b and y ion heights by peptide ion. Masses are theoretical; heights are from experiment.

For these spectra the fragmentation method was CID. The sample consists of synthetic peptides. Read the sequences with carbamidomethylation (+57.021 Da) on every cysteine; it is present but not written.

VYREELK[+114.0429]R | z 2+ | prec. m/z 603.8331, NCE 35
530.341(100) = y3; 788.426(98) = y5; 677.325(84) = b5;
1032.547(71) = b7; 659.383(64) = y4; 516.777(58) = b7++;
790.409(43) = b6; 419.240(38) = b3; 548.283(35) = b4;
472.767(32) = y6++; 554.299(26) = y7++; 263.139(22) = b2;
417.257(21) = y2; 175.119(15) = y1; 274.645(11) = b4++;
339.166(11) = b5++; 395.708(5) = b6++; 944.527(4) = y6

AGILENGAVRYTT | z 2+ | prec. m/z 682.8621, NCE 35
623.333(100) = b12++; 540.278(42) = y4; 981.548(28) = b10;
825.446(21) = b9; 572.809(19) = b11++; 881.448(18) = y8;
639.346(16) = y5; 1144.611(15) = b11; 1010.490(13) = y9;
767.405(12) = y7; 491.277(9) = b10++; 562.291(8) = y10++;
484.277(7) = b5; 384.177(6) = y3; 710.383(5) = y6;
1123.574(5) = y10; 355.234(4) = b4; 598.320(4) = b6;
221.113(3) = y2; 242.150(3) = b3; 655.341(3) = b7;
726.378(3) = b8; 618.833(2) = y11++; 647.344(2) = y12++

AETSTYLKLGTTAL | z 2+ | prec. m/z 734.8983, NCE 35
703.435(100) = y7; 816.519(91) = y8; 979.582(57) = y9;
575.340(41) = y6; 669.351(41) = b13++; 634.858(39) = y12++;
1007.541(32) = b9; 766.362(30) = b7; 1064.562(30) = b10;
653.278(29) = b6; 447.732(23) = b8++; 1165.610(21) = b11;
894.457(20) = b8; 1080.630(18) = y10; 405.234(16) = y4;
1167.662(14) = y11; 633.832(12) = b12++; 1266.658(12) = b12;
302.135(11) = b3; 490.214(11) = b5; 504.274(11) = b9++;
699.380(11) = y13++; 462.256(7) = y5; 1268.710(7) = y12;
304.187(5) = y3; 540.819(5) = y10++; 584.335(5) = y11++;
352.221(4) = y7++; 389.167(4) = b4; 408.763(4) = y8++;
583.309(2) = b11++

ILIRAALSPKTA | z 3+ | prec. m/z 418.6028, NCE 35
514.317(100) = y10++; 227.175(16) = b2; 503.282(16) = y5;
570.859(14) = y11++; 319.721(10) = b6++; 638.435(10) = b6;
376.263(7) = b7++; 616.366(6) = y6; 252.145(5) = y5++;
308.687(3) = y6++; 457.775(3) = y9++; 751.519(3) = b7;
208.629(2) = y4++; 582.877(2) = b11++; 496.361(1) = b4;
532.353(1) = b10++; 838.551(1) = b8

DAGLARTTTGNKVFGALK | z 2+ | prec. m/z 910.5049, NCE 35
852.991(100) = y17++; 1285.686(21) = b13; 535.324(17) = y5;
1058.522(16) = b11; 1186.617(16) = b12; 634.392(13) = y6;
887.458(10) = b9; 1432.754(10) = b14; 786.410(9) = b8;
837.452(9) = b17++; 584.315(7) = b6; 788.962(7) = y15++;
388.255(6) = y4; 643.347(6) = b13++; 780.910(6) = b16++;
944.480(6) = b10; 685.363(4) = b7; 716.881(4) = b14++;
1236.695(4) = y12; 593.812(3) = b12++; 762.487(3) = y7;
817.473(3) = y16++; 933.552(3) = y9; 1034.599(3) = y10;
1489.776(3) = b15; 1560.813(3) = b16; 696.902(2) = y13++;
732.420(2) = y14++; 876.530(2) = y8; 1135.647(2) = y11;
331.234(1) = y3; 357.177(1) = b4; 745.392(1) = b15++

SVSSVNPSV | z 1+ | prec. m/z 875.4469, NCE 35
574.283(100) = b6; 416.214(89) = y4; 689.346(60) = y7;
302.171(27) = y3; 758.368(19) = b8; 671.336(16) = b7;
460.240(13) = b5; 602.314(12) = y6; 515.282(5) = y5;
274.140(3) = b3; 361.172(2) = b4

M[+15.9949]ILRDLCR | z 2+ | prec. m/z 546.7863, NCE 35
448.234(100) = y3; 645.339(72) = b5; 563.261(15) = y4;
918.454(15) = b7; 175.119(11) = y1; 530.312(11) = b4;
758.423(9) = b6; 473.269(5) = y7++; 261.127(4) = b2;
335.150(4) = y2; 374.211(4) = b3; 945.530(4) = y7;
416.727(3) = y6++; 459.730(3) = b7++; 360.185(2) = y5++;
719.362(2) = y5; 832.446(2) = y6; 282.134(1) = y4++;
379.715(1) = b6++

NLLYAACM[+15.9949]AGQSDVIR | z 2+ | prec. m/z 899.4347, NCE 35
774.410(100) = y7; 1294.588(92) = y12; 1223.551(89) = y11;
1152.514(86) = y10; 589.330(85) = y5; 785.871(71) = y14++;
845.448(64) = y8; 717.389(61) = y6; 729.329(54) = y13++;
1457.651(53) = y13; 1296.571(47) = b12; 1209.539(44) = b11;
992.483(38) = y9; 1024.459(37) = b9; 341.218(34) = b3;
1623.750(34) = b15; 502.298(33) = y4; 504.282(32) = b4;
1081.480(24) = b10; 1510.667(23) = b14; 387.271(20) = y3;
646.356(18) = b6; 575.319(17) = b5; 953.422(17) = b8;
288.203(15) = y2; 1411.598(13) = b13; 806.387(10) = b7;
647.798(9) = y12++; 576.760(8) = y10++; 1570.735(6) = y14;
612.279(5) = y11++; 842.413(4) = y15++

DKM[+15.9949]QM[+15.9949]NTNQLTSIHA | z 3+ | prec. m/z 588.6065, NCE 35
528.278(100) = y5; 562.229(68) = b9++; 641.362(67) = y6;
618.771(64) = b10++; 769.420(27) = y7; 427.230(24) = y4;
498.200(21) = b8++; 669.295(17) = b11++; 549.781(16) = y10++;
760.845(16) = y13++; 441.178(13) = b7++; 666.259(12) = b5;
442.235(11) = y8++; 883.463(11) = y8; 623.298(9) = y11++;
227.114(7) = y2; 780.302(7) = b6; 385.214(6) = y7++;
391.165(6) = b3; 881.349(6) = b7; 995.392(6) = b8;
492.759(5) = y9++; 519.223(5) = b4; 687.328(5) = y12++;
244.129(4) = b2; 340.198(4) = y3; 321.184(2) = y6++;
333.633(2) = b5++; 712.811(2) = b12++; 837.882(1) = b14++;
984.511(1) = y9; 1123.451(1) = b9

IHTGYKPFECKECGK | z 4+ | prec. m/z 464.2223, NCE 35
577.752(100) = y9++; 385.504(77) = y9+++; 535.246(77) = y13+++;
391.170(67) = y6++; 580.933(62) = y14+++; 455.691(54) = y7++;
251.150(35) = b2; 529.226(35) = y8++; 569.925(25) = b14+++;
501.564(15) = y12+++; 537.274(15) = b9++; 572.283(11) = b5;
234.131(10) = b6+++; 493.208(10) = y4; 364.165(6) = y3;
700.378(6) = b6; 352.198(5) = b3; 641.800(5) = y10++;
247.107(4) = y4++; 617.290(4) = b10++; 723.331(4) = y11++;
751.842(4) = y12++; 781.333(4) = y6; 205.113(3) = b4++;
350.692(3) = b6++; 399.219(3) = b7++; 409.219(3) = b4;
428.202(3) = y10+++; 454.561(3) = b11+++; 621.302(3) = y5;
910.376(3) = y7; 204.134(1) = y2; 353.153(1) = y8+++;
411.862(1) = b10+++; 482.557(1) = y11+++; 681.337(1) = b11++;
802.366(1) = y13++

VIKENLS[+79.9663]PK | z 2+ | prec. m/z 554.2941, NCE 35
448.218(100) = y7++; 895.428(54) = y7; 767.333(28) = y6;
244.166(26) = y2; 411.164(25) = y3; 697.424(21) = b6;
470.297(19) = b4; 213.160(12) = b2; 638.291(11) = y5;
524.248(7) = y4; 584.340(4) = b5; 341.255(3) = b3;
481.241(3) = b8++; 864.423(2) = b7; 432.715(1) = b7++;
1008.513(1) = y8

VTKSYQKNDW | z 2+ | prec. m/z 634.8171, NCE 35
532.772(100) = b9++; 534.759(63) = y8++; 940.416(41) = y7;
585.283(24) = y9++; 562.262(18) = y4; 853.384(16) = y6;
835.467(12) = b7; 690.321(11) = y5; 1064.537(11) = b9;
416.250(9) = b4; 707.372(9) = b6; 1068.511(9) = y8;
320.124(6) = y2; 579.314(6) = b5; 205.097(4) = y1;
329.218(4) = b3; 475.259(4) = b8++; 949.510(4) = b8;
434.167(3) = y3; 201.123(2) = b2; 418.237(1) = b7++

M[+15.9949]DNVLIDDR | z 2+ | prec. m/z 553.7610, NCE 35
631.341(100) = y5; 518.257(72) = y4; 405.173(69) = y3;
476.181(67) = b4; 290.146(33) = y2; 702.349(30) = b6;
589.265(28) = b5; 844.452(23) = y7; 730.409(21) = y6;
263.070(16) = b2; 817.376(16) = b7; 377.113(11) = b3;
175.119(8) = y1; 959.479(8) = y8; 480.243(7) = y8++;
932.403(7) = b8; 316.174(5) = y5++; 422.730(5) = y7++